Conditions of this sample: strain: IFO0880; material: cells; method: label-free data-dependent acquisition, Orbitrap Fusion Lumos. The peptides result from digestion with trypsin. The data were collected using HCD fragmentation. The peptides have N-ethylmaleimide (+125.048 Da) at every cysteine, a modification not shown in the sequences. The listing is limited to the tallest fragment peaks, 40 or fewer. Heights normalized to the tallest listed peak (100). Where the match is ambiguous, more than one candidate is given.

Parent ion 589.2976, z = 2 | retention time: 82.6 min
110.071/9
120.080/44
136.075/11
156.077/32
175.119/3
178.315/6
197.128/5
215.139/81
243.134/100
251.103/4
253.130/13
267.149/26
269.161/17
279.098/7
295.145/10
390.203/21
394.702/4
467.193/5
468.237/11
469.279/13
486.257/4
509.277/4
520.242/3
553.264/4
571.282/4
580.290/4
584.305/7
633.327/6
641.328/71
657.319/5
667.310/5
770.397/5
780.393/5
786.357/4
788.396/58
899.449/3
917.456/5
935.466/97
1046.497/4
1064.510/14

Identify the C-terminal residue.
It is histidine (H).

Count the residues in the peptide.
10 residues long.

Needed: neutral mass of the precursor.
By the relation M = (m/z − 1.00728) × 2, M is 1176.581 Da.

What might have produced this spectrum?
LEFFGDSLLH
Estimated confidence: secure

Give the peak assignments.
110.071: H immonium, 120.080: F immonium, 156.077: y1+, 215.139: a2+, 243.134: b2+, 267.149: int. FF-CO, 269.161: y2+, 295.145: int. FF, 390.203: b3+, 394.702: y7++, 467.193: int. FFGD, 468.237: y8++, 469.279: y4+, 580.290: parent-H2O++, 584.305: y5+, 641.328: y6+, 788.396: y7+, 917.456: y8-H2O+, 935.466: y8+, 1046.497: y9-H2O+, 1064.510: y9+

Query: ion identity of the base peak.
m/z: 243.134 | Ion: b2+ | Description: the first 2 residues (LE), charge 1+

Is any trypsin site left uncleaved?
None present.

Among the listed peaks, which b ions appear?
b2 and b3.

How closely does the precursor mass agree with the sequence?
Referenced to the computed m/z of 589.2980, the error is -0.7 ppm.